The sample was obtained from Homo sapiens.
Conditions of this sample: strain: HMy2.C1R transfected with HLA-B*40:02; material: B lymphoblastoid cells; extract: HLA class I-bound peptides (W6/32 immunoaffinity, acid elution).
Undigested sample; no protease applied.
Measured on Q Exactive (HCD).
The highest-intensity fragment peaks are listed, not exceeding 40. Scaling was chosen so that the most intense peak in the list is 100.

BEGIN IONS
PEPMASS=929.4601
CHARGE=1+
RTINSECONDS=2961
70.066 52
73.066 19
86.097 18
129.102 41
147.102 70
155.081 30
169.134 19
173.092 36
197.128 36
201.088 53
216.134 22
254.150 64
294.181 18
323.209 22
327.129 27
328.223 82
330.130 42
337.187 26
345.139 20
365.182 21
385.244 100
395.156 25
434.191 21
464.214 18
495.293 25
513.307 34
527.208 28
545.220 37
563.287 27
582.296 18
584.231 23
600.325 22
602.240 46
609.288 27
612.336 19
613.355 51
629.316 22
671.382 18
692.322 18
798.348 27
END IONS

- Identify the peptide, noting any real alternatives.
  * AEESQGPVL | very strong

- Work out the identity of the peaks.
  immonium P	70.066
immonium L/I	86.097
internal-GP	155.081
internal-PV-CO	169.134
a2	173.092
internal-PV	197.128
b2	201.088
internal-GPV	254.150
internal-ESQ-H2O	327.129
y3	328.223
b3	330.130
internal-ESQ	345.139
y4	385.244
y5	513.307
b5-H2O	527.208
b5	545.220
b6-H2O	584.231
b6	602.240

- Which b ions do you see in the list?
  b2, b3, b5 and b6.